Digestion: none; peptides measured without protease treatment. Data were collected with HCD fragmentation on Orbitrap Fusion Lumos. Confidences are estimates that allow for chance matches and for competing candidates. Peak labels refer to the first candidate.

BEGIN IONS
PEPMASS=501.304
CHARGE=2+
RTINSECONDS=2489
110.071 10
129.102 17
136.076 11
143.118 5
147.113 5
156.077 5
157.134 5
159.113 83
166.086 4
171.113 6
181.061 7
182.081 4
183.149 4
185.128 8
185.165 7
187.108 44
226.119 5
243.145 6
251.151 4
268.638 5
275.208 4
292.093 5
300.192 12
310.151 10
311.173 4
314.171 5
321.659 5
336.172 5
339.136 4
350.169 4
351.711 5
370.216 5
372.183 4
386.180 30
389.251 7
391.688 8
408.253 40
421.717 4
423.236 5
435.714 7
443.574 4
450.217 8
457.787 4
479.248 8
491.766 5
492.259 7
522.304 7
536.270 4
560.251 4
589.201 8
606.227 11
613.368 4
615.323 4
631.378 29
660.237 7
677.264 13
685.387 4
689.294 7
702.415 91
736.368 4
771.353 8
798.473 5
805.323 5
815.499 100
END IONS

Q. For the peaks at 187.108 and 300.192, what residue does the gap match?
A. Gap 113.084: leucine or isoleucine (L/I), residue mass 113.084.

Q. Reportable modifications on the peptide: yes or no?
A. No, there is none to report.

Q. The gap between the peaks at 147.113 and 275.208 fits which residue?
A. Gap 128.095: lysine (K), residue mass 128.095.

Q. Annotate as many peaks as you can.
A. {"147.113": "y1 +K", "275.208": "y2 +K", "389.251": "y3 +N", "631.378": "y5 +EL", "702.415": "y6 +A", "351.711": "y6^2", "815.499": "y7 +I", "408.253": "y7^2", "457.787": "y8^2 +V", "187.108": "b2 +SV", "300.192": "b3 +I", "129.102": "y1-H2O", "685.387": "y6-NH3", "798.473": "y7-NH3", "159.113": "a2", "157.134": "internal IA-CO", "185.128": "internal IA", "243.145": "internal NK", "314.171": "internal IAE"}

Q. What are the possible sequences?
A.
  SVIAELNKK (prob. 99%)

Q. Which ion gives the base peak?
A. Ion y7 is the peak at m/z 815.499: the last 7 residues (IAELNKK), charge 1+.

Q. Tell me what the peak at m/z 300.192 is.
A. m/z 300.192 represents b3, namely the first 3 residues (SVI), charge 1+.

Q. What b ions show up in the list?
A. b2 and b3.